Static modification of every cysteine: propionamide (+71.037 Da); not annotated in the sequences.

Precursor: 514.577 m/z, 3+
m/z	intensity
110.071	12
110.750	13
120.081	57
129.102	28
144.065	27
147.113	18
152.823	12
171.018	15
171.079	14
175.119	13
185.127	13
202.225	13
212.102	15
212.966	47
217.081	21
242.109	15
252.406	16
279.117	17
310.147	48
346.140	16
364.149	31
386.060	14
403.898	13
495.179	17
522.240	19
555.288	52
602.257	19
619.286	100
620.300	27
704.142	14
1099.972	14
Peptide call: DTFMMIALPNM(ox)NK (90%)
Formula: C66H108N16O20S3 | Intensity explained: 61% | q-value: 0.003 | Protein match: Kynurenine 3-monooxygenase (KMO, A0A3Q1M294) | Organism: Bos taurus | Residues the ladder does not order: D1-T2, M4-L8, N10-N12
Marked peaks:
120.08: F immonium
129.10: y(1)-H2O
147.11: y(1)
185.13: internal-IA
212.10: internal-PN
217.08: b(2)
279.12: internal-FM
310.15: y(5) 2+
346.14: b(3)-H2O
364.15: b(3)
522.24: y(4)
555.29: y(5)-CH4SO
602.26: y(5)-NH3
619.29: y(5)

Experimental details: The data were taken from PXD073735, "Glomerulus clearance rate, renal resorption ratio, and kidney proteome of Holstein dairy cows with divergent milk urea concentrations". The sample originates from Bos taurus. Sample conditions: strain: German Holstein; material: kidney cortex and medulla; medium: total mixed ration, 15% crude protein. The protein sample was treated with trypsin for digestion. Spectra were acquired on Q Exactive HF.